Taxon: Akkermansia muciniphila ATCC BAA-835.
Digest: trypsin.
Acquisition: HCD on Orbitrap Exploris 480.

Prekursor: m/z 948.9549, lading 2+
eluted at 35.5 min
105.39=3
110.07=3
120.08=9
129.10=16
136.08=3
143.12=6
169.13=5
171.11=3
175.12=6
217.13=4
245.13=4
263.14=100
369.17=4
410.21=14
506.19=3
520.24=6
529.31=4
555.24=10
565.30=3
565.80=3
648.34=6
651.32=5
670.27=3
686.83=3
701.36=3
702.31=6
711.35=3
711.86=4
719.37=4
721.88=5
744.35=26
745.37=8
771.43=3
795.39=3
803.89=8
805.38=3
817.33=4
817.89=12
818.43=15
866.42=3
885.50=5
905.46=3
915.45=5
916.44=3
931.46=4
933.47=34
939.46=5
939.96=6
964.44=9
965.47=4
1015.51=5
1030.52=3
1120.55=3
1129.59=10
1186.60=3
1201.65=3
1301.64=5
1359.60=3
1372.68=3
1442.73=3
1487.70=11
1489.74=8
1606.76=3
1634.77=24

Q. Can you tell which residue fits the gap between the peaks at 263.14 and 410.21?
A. Spacing 147.07 -> phenylalanine (F), residue mass 147.07.

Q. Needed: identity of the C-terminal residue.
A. The residue is phenylalanine (F).

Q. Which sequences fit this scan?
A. KFEDKAVDPVGDADFPF (0.99)

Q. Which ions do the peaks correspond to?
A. immonium F at 120.08; int. AV-CO at 143.12; int. AV at 171.11; y2-H2O+ at 245.13; y2+ at 263.14; int. DPVG at 369.17; y3+ at 410.21; b4+ at 520.24; int. PVGDAD at 555.24; b10++ at 565.30; b10++ M+1 at 565.80; b5+ at 648.34; b12++ at 651.32; b13++ at 686.83; b6-H2O+ at 701.36; b6+ at 719.37; b14++ at 744.35; b15++ at 817.89; b16++ at 866.42; b8-H2O+ at 915.45; b8-NH3+ at 916.44; b8+ at 933.47; p-H2O++ at 939.96; y9+ at 964.44; b9+ at 1030.52; b10+ at 1129.59; b11+ at 1186.60; b12+ at 1301.64; b13+ at 1372.68; b14+ at 1487.70; b15+ at 1634.77

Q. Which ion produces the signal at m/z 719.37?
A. The signal at m/z 719.37 corresponds to b6+, namely the first 6 residues (KFEDKA), charge 1+.